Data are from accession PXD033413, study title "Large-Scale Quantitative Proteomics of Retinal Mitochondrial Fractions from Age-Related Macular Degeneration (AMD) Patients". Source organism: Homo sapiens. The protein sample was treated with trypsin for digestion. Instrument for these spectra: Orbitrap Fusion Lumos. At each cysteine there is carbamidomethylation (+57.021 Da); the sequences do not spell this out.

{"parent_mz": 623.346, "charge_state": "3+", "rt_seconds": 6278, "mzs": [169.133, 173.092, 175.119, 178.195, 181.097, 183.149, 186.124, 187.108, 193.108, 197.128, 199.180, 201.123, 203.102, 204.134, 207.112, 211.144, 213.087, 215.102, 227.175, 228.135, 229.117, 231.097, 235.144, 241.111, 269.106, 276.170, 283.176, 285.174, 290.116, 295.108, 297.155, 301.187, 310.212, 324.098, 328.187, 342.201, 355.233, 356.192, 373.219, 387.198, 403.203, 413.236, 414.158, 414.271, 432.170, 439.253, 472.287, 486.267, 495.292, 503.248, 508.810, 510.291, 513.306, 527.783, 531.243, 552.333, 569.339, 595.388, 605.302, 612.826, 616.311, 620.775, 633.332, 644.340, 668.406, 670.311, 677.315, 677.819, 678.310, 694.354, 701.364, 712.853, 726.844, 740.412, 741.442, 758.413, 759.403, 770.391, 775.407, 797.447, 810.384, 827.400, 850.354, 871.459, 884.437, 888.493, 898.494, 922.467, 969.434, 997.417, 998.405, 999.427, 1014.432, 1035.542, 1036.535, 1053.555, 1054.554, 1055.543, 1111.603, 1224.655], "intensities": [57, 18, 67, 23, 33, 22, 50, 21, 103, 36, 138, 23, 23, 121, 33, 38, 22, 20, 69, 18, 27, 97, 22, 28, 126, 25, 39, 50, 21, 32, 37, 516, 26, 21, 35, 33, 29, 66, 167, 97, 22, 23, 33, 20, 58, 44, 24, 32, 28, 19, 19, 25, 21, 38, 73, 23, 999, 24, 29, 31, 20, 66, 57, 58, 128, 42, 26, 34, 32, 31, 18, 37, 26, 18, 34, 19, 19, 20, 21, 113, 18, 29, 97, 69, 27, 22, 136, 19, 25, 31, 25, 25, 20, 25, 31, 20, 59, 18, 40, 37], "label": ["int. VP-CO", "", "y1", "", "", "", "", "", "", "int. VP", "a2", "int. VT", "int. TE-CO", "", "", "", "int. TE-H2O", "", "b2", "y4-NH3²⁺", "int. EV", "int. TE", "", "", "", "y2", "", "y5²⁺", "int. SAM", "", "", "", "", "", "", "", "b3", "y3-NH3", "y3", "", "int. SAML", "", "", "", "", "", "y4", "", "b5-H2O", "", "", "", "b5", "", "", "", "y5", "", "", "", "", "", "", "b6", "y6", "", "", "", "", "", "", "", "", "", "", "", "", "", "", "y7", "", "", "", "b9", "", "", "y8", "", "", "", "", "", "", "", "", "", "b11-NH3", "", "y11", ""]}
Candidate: LIQSAMLGGVTEVPVPTR (confidence 99%)
PTMs: none | Molecular formula: C82H142N22O25S | Intensity explained: 47% | Taxon: Homo sapiens | Order not fixed by the main ion series: S4-A5
Likely also present: HMYVFGDFKDVLIPGK [z=3] - y2 at 204.134; b2 at 269.106; y3 at 301.187; y4 at 414.271; b3 at 432.170; b5 at 678.310; b7 at 850.354; b8 at 997.417